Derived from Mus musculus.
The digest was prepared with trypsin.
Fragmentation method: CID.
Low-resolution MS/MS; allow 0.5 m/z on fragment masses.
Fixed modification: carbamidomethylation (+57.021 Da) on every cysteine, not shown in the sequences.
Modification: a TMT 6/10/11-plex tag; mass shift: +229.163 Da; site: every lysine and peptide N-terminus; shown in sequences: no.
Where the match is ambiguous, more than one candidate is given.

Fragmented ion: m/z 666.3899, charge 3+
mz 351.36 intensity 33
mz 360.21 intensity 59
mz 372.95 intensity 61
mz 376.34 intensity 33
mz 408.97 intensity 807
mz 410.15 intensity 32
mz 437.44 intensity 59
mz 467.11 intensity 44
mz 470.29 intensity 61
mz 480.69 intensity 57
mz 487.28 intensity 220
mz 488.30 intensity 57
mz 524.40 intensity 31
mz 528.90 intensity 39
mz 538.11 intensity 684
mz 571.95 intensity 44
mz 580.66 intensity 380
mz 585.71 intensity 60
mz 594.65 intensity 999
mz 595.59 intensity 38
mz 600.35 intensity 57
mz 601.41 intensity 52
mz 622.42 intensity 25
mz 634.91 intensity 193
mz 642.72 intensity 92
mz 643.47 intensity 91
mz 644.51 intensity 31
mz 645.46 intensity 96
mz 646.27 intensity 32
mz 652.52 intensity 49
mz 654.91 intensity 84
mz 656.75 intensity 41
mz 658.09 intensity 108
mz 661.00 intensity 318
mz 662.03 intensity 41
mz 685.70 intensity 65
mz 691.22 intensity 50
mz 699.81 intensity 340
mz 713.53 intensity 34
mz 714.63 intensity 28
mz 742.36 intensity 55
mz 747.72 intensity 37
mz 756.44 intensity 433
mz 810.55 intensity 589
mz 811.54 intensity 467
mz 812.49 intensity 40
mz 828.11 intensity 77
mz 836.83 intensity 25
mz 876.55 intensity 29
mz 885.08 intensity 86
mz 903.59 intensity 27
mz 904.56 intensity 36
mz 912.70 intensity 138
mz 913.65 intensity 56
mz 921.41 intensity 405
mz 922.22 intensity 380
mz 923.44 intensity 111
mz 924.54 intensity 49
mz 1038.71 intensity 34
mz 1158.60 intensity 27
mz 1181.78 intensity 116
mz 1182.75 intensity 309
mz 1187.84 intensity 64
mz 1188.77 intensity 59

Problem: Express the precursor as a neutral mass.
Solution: 1996.148 Da, i.e. (m/z − 1.00728) × 3.

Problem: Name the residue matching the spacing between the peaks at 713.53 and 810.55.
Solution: gap=97.02; residue=proline (P); residue mass=97.05

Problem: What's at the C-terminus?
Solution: It is arginine (R).

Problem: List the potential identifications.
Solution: NKDGSNLPILPSQR, probability 99%

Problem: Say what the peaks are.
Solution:
ion	m/z
y4	487.28
y5	600.35
y6	713.53
y7	810.55
y11	1181.78
b3^2+	408.97
b6^2+	538.11
b7	1187.84
b7^2+	594.65
b8^2+	642.72
b9^2+	699.81
b10^2+	756.44
y4-NH3	470.29
y4 iso1	488.30
b7 iso1	1188.77

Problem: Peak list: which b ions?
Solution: b3, b6, b7, b8, b9 and b10.